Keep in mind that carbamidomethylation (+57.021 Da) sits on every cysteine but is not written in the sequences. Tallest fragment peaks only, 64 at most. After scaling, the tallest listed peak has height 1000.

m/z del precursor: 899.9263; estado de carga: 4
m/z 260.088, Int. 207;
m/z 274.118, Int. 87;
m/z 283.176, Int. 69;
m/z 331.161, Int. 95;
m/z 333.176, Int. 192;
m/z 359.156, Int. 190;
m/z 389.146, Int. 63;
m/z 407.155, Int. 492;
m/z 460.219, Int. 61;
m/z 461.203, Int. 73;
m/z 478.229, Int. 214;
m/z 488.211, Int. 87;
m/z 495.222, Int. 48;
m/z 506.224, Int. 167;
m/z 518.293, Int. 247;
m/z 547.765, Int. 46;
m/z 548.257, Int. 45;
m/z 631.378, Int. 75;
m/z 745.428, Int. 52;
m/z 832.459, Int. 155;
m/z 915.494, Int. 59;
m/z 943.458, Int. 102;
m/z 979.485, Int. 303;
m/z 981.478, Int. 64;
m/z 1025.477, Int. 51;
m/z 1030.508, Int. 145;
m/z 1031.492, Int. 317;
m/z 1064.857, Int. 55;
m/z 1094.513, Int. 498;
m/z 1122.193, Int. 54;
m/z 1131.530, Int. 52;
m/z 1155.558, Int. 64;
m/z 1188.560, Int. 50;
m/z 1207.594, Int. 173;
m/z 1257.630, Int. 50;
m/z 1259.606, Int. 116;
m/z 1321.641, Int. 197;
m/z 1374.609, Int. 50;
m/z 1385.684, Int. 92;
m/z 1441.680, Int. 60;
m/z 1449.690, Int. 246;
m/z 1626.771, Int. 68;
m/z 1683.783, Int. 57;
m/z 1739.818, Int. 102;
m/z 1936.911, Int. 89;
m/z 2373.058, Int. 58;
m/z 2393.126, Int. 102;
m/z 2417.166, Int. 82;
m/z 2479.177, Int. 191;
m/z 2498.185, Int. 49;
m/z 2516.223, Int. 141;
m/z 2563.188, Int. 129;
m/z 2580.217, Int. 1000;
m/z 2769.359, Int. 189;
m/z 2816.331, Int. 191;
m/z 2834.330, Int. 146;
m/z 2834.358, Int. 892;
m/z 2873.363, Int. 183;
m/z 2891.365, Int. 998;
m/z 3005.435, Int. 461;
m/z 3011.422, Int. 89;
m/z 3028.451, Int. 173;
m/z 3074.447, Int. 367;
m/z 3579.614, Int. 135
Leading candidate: FSGDVSNGPGVTSGLREPTSSDGANIDM[+15.9949]SNIGKGEK
How sure: fairly confident, 90%
Intensity explained: 57%
Cleavages seen: 15 of 35
Protein: Uncharacterized protein (SMACR_07838, A0A8S8ZTI9)
Protein positions: 109-144
Organism: Sordaria macrospora
Neutral mass: 3595.676 Da
Residues the ladder does not order: F1-D4, S6-V11, S13-E17, P18-D22, G23-A24, G32-K33, G34-K36
Peak assignments: 260.088 -> int(SGD), 274.118 -> b3-H2O, 333.176 -> y3, 359.156 -> int(SGDV), 389.146 -> b4-H2O, 407.155 -> b4, 478.229 -> a5, 488.211 -> b5-H2O, 506.224 -> b5, 518.293 -> y5, 547.765 -> y10++, 631.378 -> y6, 745.428 -> y7, 832.459 -> y8, 915.494 -> y9-CH4SO, 979.485 -> y9, 1094.513 -> y10, 1207.594 -> y11, 1321.641 -> y12, 1374.609 -> b28-NH3++, 1449.690 -> y14, 1739.818 -> b18-H2O, 1936.911 -> y19, 2373.058 -> b25-NH3, 2479.177 -> y24, 2516.223 -> y25-CH4SO, 2563.188 -> y25-NH3, 2580.217 -> y25, 2769.359 -> y28-CH4SO, 2816.331 -> y28-NH3, 2873.363 -> y29-NH3, 3074.447 -> y31-NH3

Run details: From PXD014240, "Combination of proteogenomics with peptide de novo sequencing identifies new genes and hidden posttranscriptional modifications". The sample was prepared from Sordaria macrospora. The sample: strain: R19027 (wild type); genotype: wild type; genome: PRJNA391581; material: mycelium; time: 7 days; medium: BMM liquid medium; method: trypsin digestion, pH 8. enzyme=trypsin.